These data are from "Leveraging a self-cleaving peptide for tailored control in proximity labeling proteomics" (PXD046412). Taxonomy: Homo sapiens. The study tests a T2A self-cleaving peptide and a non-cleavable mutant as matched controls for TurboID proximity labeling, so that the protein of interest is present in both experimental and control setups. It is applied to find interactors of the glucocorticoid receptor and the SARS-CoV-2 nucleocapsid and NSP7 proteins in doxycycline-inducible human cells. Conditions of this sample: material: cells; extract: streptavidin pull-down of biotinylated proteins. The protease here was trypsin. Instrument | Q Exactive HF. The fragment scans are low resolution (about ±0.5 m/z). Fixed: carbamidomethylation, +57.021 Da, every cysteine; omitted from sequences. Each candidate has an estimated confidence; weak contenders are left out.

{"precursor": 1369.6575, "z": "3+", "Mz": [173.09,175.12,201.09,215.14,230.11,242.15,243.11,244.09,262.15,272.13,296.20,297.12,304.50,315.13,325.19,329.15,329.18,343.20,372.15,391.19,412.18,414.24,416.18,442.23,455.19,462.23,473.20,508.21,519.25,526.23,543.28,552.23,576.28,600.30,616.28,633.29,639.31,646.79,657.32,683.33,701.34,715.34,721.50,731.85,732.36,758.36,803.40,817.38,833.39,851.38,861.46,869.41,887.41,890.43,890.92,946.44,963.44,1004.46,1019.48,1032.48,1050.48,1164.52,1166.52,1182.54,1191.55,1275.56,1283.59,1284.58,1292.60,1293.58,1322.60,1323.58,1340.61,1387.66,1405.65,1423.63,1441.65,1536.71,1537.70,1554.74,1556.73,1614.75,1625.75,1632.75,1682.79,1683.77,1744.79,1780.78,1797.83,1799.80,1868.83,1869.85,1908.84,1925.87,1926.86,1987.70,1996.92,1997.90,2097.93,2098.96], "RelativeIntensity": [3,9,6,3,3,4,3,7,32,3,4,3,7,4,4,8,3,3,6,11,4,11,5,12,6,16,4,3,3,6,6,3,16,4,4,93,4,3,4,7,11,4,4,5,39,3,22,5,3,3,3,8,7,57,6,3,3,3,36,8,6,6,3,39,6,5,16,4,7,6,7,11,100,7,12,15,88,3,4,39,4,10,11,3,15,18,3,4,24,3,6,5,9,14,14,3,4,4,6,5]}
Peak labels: no assignments
Top candidate: unknown
Precursor neutral mass: 4105.951 Da